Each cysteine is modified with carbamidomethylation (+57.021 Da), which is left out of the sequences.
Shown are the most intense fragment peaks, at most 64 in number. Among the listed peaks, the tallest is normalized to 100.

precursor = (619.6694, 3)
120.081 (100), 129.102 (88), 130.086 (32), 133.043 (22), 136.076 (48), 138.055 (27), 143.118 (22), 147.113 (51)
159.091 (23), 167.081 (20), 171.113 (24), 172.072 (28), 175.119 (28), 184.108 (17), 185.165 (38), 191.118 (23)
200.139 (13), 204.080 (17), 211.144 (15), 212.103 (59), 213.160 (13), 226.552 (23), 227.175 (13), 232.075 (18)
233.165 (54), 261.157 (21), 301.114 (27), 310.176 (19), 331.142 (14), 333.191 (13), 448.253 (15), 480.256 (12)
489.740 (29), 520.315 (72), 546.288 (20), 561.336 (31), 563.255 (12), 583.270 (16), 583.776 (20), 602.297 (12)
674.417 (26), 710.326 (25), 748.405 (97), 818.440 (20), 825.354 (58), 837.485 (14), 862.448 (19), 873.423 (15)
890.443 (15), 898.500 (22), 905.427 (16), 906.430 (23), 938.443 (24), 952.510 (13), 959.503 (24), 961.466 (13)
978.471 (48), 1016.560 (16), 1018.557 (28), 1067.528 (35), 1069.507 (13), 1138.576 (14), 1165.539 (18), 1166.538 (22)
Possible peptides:
  LVKENLSNPNPMPLYK, high
Calculated mass: 1855.9866 Da
Backbone bonds with an ion: 7 of 15
Protein match: Zn-dependent protease with chaperone function (Ferpe_1688, H9UE03)
Residues: 374-389
Species: Fervidobacterium pennivorans
Residues the ladder does not order: L1-V2, K3-N8, P11-M12, P13-L14
Assignments: y1-H2O (129.102), y1-NH3 (130.086), immonium Y (136.076), y1 (147.113), a2 (185.165), b2 (213.160), y2 (310.176), y8²⁺ (480.256), y4 (520.315), internal-PMPLY (602.297), y6 (748.405), y7 (862.448), b8 (898.500), y8 (959.503)

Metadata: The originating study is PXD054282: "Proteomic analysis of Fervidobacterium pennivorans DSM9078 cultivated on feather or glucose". The sample was obtained from Fervidobacterium pennivorans DSM 9078. Sample details: strain: DSM 9078; genome: CP003260. The peptides result from digestion with trypsin. Spectra were acquired on Orbitrap Exploris 480.